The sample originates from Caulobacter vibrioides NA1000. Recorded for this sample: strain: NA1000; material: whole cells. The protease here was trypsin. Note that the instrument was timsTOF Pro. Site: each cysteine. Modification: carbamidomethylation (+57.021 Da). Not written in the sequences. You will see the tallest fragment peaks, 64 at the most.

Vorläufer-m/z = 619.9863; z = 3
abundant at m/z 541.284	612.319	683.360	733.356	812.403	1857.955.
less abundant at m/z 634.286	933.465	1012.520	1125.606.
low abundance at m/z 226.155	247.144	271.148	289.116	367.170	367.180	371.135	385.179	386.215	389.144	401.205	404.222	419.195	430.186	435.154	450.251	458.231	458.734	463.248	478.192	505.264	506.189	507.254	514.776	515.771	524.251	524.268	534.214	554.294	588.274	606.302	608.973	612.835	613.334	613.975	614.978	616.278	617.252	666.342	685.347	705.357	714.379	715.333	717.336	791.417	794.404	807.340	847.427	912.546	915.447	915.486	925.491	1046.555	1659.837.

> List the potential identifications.
1. KADDGFVLSLEAAHSAAR: 99%

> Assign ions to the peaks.
247.144 → FV internal
271.148 → y5^2
367.170 → AAHS internal
367.180 → b7^2
386.215 → y4-H2O
401.205 → SLEA internal
404.222 → y4
419.195 → DGFV internal
435.154 → DDGF internal
458.231 → b9-H2O^2
458.734 → b9-H2O^2 13C
463.248 → y9^2
514.776 → b10-H2O^2
524.251 → y5-NH3
541.284 → y5
554.294 → y11-H2O^2
612.319 → y6
612.835 → y12^2
613.334 → y12^2 13C
613.975 → precursor-H2O^3
616.278 → b6-H2O
617.252 → b6-NH3
634.286 → b6
666.342 → y7-NH3
683.360 → y7
705.357 → a7
715.333 → b7-H2O
733.356 → b7
794.404 → y8-H2O
812.403 → y8
915.447 → b9-H2O
925.491 → y9
933.465 → b9
1012.520 → y10
1046.555 → b10
1125.606 → y11
1857.955 → precursor

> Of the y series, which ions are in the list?
y4, y5, y6, y7, y8, y9, y10, y11 and y12.

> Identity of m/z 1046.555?
At m/z 1046.555 the ion is b10, which denotes the first 10 residues (KADDGFVLSL), charge 1+.

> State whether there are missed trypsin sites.
1, after K1.

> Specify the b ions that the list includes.
b6, b7, b9 and b10.